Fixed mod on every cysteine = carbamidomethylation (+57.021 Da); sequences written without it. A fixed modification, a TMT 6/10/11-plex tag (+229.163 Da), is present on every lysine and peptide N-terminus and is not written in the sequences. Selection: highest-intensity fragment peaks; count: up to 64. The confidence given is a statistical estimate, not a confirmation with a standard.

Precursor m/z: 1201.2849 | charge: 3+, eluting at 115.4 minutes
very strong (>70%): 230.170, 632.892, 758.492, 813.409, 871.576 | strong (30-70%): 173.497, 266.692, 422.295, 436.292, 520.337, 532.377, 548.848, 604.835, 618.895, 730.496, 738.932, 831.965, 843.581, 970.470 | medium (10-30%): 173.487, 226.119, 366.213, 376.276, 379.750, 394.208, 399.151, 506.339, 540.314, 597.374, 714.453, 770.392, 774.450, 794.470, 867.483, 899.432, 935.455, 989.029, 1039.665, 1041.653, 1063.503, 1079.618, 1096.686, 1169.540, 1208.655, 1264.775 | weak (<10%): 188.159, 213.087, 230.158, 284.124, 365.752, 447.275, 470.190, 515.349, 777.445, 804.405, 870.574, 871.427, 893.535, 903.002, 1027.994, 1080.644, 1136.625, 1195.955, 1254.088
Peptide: GNKIPAGPAPDADAAGDSGASDEWVFDRK (near certain)
Modifications: only the fixed ones
Intensity explained: 82%
Bond coverage: 18 of 28
Measured neutral mass: 3600.833 Da
Matched peaks: 213.087 is int PD, 226.119 is int PAG, 230.170 is whole tag, 266.692 is y2++, 284.124 is int APD, 376.276 is y1+, 379.750 is b3++, 394.208 is int PAGPA, 399.151 is int PDAD, 436.292 is b4++, 447.275 is y5++, 470.190 is int PDADA, 515.349 is y2-NH3+, 520.337 is b6++, 532.377 is y2+, 540.314 is y6++, 548.848 is b7++, 597.374 is b8++, 604.835 is y7++, 632.892 is b9++, 730.496 is a3+, 738.932 is b11++, 758.492 is b3+, 774.450 is b12++, 777.445 is y4-NH3+, 794.470 is y4+, 804.405 is y12-H2O++, 813.409 is y12++, 831.965 is b13++, 843.581 is a4+, 867.483 is b14++, 871.576 is b4+, 893.535 is y5+, 899.432 is y14++, 903.002 is b15++, 970.470 is y16++, 989.029 is b17++, 1027.994 is y17++, 1039.665 is b6+, 1063.503 is y18++, 1079.618 is y6+, 1096.686 is b7+, 1169.540 is y20++, 1208.655 is y7+, 1264.775 is b9+

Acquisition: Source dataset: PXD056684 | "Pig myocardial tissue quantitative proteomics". Species: Sus scrofa domesticus. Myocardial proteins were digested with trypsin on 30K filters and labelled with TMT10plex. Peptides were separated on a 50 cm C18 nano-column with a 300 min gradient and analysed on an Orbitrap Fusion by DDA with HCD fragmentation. Sample conditions: strain: Large White; material: myocardial tissue. Digestion: trypsin. Instrument = Orbitrap Fusion; fragmentation = HCD.